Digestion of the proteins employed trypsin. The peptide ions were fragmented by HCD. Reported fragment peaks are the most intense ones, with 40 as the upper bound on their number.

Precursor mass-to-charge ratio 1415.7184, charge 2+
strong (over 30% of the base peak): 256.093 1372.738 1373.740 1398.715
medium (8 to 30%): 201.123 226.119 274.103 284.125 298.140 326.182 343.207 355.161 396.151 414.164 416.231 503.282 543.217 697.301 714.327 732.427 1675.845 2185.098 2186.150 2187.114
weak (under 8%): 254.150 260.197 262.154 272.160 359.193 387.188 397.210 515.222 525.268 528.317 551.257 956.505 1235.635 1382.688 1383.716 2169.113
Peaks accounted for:
y2 +LK: 260.197
y4 +NE: 503.282
y11: 1235.635
y12 +F: 1382.688
y15 +GHV: 1675.845
b3 +DSA: 274.103
b4 +I: 387.188
b3-H2O: 256.093
a4: 359.193
internal SAI-H2O: 254.150
internal SAI: 272.160
internal PAE: 298.140
internal PAEV: 397.210
Candidates, best first: {"DSAISATPAEVLGHVFGLSPQEVNELK plus a sodium ion in place of a proton (+21.982 Da), site not determined": "40%"}
Measured neutral mass: 2829.422 Da